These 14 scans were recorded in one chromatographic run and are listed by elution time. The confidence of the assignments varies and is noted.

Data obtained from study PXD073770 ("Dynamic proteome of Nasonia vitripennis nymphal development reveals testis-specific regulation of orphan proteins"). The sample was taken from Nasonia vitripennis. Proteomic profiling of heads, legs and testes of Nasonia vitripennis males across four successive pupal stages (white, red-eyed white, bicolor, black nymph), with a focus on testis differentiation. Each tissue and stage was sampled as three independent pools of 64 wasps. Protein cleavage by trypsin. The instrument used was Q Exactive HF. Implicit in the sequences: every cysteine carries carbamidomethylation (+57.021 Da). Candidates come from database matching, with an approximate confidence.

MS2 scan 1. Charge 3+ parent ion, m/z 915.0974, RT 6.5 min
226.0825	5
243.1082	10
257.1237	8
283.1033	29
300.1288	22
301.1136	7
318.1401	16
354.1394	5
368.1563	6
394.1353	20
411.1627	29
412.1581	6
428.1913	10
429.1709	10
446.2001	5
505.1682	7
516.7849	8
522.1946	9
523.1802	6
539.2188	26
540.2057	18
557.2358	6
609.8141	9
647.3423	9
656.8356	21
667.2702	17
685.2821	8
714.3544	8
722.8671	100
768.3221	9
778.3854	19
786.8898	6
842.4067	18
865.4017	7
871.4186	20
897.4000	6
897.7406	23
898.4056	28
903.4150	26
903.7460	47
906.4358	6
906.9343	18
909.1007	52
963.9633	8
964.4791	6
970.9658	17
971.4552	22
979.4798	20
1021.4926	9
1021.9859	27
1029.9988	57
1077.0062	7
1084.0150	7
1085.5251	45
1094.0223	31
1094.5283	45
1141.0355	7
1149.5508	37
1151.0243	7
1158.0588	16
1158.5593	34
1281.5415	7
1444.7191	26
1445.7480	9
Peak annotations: -
Sequence: no peptide assigned

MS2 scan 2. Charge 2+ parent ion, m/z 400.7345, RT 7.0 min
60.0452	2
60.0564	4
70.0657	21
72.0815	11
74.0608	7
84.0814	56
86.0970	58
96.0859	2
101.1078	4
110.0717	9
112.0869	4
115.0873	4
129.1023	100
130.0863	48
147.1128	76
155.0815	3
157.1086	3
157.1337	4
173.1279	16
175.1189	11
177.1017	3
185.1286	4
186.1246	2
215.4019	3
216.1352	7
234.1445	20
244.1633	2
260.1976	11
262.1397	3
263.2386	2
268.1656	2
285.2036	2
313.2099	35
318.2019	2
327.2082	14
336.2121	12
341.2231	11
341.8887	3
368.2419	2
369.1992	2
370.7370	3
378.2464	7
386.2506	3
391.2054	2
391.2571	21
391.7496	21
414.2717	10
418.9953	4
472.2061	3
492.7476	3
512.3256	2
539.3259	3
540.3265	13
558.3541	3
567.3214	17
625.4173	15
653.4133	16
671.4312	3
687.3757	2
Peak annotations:
147.1128 y1
234.1445 y2
687.3757 y6
185.1286 b2
341.2231 b3
567.3214 b5
129.1023 y1-H2O
130.0863 y1-NH3
216.1352 y2-H2O
157.1337 a2
539.3259 a5
60.0452 Imm-S
70.0657 Imm-P
84.0814 Imm-K-NH3
86.0970 Imm-L/I
101.1078 Imm-K
112.0869 Imm-R-NH3
Sequence: IARPESK [65%]

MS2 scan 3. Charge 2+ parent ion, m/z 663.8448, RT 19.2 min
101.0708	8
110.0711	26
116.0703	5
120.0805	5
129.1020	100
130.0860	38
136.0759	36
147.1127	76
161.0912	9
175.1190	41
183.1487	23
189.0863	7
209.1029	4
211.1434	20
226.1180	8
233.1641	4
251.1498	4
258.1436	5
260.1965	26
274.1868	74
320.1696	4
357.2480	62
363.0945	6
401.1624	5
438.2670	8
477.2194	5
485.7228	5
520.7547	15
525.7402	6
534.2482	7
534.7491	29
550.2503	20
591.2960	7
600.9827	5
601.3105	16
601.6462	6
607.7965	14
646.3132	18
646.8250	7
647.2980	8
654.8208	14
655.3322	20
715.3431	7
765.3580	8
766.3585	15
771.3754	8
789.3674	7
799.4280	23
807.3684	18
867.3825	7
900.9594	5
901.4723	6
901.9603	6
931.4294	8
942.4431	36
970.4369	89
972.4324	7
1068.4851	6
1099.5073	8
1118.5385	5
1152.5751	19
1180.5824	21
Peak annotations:
147.1127 y1
260.1965 y2
357.2480 y3
320.1696 b2
807.3684 b7
970.4369 b8
485.7228 b8²⁺
534.2482 b9²⁺
1180.5824 b10
129.1020 y1-H2O
130.0860 y1-NH3
789.3674 b7-H2O
525.7402 b9-NH3²⁺
942.4431 a8
1152.5751 a10
655.3322 p-NH3²⁺
101.0708 Imm-Q
136.0759 Imm-Y
Sequence: YRGQQSSYPIK [80%]

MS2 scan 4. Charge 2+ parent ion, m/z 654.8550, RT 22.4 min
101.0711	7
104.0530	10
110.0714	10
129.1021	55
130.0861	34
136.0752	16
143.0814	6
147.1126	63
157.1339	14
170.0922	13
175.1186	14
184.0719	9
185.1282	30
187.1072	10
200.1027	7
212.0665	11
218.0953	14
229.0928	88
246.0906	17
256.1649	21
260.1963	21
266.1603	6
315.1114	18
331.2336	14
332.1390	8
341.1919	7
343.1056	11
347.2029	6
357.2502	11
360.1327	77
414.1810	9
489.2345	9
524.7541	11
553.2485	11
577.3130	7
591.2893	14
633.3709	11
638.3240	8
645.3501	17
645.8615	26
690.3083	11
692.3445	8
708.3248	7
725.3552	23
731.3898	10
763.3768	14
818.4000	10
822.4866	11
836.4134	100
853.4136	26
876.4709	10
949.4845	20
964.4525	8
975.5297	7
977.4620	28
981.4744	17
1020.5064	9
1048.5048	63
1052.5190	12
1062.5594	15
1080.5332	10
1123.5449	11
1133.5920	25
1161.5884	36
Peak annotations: -
Sequence: none found
Some peaks fit a peptide that may have been co-isolated: VSYARPSSEAIK (2+), giving y1 147.1126, b2 187.1072, y2 260.1963, y3 331.2336, b5 577.3130, y7 731.3898, b9 977.4620, b10 1048.5048, b11 1161.5884

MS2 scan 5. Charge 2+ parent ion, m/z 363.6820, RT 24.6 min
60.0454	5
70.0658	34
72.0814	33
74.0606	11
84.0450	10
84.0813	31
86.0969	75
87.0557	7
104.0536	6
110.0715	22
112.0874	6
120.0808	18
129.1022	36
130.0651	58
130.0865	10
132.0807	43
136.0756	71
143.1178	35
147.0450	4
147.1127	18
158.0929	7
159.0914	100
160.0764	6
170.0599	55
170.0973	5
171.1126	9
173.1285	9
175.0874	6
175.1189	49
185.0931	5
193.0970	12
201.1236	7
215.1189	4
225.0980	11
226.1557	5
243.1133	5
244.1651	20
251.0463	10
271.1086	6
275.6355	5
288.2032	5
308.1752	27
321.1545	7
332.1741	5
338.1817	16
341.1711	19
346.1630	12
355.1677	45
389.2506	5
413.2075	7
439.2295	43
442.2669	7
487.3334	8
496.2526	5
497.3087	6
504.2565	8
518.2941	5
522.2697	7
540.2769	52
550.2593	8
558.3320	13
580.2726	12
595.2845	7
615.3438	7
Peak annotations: -
Sequence: no confident match

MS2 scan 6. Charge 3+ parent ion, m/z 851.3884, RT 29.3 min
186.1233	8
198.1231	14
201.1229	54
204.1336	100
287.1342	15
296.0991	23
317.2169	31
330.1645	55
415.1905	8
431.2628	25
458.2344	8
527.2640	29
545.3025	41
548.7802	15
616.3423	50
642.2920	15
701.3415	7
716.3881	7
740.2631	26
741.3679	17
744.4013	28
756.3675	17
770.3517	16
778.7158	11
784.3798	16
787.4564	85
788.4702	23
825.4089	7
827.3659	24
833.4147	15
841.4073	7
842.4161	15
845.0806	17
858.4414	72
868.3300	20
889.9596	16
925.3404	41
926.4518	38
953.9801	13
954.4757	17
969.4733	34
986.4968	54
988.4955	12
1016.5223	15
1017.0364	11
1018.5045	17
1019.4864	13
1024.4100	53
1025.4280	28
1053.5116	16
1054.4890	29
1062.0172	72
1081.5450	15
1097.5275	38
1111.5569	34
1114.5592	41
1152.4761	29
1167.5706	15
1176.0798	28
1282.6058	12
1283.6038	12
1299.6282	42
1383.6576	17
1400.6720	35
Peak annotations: -
Sequence: not identified

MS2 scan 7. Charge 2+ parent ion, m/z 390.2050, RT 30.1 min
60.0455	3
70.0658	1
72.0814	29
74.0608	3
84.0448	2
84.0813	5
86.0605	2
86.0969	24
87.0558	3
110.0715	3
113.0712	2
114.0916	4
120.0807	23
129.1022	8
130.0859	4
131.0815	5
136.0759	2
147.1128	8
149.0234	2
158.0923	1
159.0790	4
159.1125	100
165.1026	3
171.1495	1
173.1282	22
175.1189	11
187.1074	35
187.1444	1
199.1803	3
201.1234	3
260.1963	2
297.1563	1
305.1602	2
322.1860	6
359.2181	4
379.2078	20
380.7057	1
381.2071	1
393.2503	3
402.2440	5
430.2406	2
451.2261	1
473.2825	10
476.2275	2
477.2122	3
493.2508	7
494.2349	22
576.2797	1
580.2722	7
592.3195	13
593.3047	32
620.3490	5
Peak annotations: -
Sequence: not identified

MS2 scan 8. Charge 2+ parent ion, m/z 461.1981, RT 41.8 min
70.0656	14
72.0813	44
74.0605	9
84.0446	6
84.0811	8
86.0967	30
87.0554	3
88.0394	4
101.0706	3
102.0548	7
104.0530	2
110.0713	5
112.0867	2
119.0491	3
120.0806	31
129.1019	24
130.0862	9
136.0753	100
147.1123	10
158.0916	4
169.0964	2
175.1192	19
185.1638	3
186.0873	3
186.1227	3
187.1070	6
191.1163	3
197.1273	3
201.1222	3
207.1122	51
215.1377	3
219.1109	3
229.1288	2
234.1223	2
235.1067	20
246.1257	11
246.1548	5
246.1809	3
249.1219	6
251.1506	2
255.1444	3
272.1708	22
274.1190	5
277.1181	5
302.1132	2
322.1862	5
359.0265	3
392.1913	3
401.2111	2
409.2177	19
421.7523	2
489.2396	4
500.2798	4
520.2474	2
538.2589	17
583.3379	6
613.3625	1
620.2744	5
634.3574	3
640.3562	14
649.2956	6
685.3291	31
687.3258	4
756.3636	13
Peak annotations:
175.1192 y1
246.1548 y2
489.2396 y4
620.2744 y5
302.1132 b2
158.0916 y1-NH3
229.1288 y2-NH3
88.0394 a1
274.1190 a2
84.0446 Imm-E-H2O
87.0554 Imm-N
102.0548 Imm-E
104.0530 Imm-M
112.0867 Imm-R-NH3
Sequence: DWMNEAR [45%]

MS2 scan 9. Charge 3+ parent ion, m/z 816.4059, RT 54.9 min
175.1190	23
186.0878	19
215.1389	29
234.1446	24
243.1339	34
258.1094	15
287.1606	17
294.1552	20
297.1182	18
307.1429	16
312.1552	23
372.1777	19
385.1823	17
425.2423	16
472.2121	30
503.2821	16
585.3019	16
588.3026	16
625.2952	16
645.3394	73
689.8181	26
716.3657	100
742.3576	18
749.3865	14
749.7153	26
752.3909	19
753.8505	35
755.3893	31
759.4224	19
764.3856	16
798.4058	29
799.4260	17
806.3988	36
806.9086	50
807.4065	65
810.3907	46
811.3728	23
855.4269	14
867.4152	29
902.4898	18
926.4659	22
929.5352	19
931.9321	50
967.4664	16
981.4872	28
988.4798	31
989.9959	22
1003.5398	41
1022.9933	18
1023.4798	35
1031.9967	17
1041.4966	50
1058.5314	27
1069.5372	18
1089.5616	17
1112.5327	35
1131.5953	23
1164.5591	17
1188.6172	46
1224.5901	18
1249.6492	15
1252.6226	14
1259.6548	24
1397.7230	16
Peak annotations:
175.1190 y1
287.1606 y5²⁺
807.4065 b8
1023.4798 b23²⁺
Sequence: HRNSAAAVAMGNGAGLQPGGGNGARR [45%]

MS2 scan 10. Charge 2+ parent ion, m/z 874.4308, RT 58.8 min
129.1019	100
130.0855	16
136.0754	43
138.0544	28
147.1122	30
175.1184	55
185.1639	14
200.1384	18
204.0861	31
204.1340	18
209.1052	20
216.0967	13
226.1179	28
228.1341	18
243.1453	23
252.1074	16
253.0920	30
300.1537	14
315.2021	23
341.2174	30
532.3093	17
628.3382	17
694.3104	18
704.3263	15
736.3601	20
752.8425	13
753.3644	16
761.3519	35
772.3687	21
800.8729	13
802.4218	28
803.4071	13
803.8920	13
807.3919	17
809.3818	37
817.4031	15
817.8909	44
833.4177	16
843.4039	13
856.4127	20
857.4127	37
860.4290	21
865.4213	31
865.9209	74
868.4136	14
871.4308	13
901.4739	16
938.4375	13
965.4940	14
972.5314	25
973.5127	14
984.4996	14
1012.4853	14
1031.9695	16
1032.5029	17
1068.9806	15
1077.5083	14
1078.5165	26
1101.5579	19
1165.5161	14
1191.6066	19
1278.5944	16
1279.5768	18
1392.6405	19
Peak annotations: -
Sequence: no reliable match

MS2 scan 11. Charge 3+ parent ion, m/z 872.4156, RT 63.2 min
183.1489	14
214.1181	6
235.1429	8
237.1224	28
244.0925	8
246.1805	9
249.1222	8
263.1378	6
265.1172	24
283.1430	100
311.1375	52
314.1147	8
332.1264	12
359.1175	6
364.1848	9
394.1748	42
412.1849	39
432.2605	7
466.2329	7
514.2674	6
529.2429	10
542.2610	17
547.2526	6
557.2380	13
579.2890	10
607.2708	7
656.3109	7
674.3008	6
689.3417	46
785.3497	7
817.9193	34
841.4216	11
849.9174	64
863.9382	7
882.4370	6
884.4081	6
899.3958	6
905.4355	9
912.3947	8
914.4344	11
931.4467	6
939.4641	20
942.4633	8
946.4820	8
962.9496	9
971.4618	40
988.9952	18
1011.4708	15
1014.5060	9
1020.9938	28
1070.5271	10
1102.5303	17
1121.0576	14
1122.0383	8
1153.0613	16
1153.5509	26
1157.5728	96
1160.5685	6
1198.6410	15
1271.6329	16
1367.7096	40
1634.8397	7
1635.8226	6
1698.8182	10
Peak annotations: -
Sequence: no confident match

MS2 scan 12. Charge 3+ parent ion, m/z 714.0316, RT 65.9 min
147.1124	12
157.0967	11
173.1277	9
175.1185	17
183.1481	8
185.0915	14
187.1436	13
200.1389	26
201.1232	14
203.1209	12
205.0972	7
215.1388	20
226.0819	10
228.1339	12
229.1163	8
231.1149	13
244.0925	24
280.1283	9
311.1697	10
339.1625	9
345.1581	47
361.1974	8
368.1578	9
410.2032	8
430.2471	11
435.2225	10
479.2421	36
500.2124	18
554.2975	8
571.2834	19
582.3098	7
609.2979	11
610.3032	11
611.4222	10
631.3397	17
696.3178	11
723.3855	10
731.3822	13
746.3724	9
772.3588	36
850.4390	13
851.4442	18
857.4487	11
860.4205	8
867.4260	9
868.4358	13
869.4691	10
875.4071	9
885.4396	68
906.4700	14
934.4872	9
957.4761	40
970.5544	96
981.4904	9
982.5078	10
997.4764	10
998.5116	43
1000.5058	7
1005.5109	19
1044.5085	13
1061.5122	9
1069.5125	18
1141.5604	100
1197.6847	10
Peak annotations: -
Sequence: no peptide assigned

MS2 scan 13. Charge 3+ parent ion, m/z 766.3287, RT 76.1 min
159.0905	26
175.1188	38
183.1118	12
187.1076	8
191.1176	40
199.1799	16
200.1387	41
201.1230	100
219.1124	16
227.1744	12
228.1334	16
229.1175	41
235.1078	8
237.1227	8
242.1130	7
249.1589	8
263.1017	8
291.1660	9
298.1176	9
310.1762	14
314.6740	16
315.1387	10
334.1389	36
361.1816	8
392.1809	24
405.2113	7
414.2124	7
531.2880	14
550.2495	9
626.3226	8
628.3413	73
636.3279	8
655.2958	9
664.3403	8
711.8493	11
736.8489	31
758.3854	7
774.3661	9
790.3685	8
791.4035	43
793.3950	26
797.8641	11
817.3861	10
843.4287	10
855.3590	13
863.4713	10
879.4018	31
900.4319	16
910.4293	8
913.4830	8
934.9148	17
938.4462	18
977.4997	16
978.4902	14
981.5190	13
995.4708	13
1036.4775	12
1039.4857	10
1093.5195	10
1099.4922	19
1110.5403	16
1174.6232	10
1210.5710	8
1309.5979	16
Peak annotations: -
Sequence: unassigned

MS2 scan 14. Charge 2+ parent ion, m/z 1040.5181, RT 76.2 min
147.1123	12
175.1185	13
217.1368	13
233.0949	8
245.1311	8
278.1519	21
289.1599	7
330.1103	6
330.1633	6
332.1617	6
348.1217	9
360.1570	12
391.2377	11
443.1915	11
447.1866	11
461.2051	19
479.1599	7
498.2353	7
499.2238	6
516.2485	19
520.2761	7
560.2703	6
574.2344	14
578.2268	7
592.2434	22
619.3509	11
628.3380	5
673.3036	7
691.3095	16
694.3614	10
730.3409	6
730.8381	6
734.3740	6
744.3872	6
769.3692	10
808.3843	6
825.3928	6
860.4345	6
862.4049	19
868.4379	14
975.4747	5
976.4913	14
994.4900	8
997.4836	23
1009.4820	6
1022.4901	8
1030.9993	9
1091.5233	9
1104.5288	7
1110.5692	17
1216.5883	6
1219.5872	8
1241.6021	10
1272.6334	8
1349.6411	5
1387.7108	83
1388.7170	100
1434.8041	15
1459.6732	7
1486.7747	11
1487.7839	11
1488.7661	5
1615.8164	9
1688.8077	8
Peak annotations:
175.1185 y1
862.4049 y7
1104.5288 y9
233.0949 b2
976.4913 b9
Sequence: TMTTTNVRAEIEKGNCVR [45%]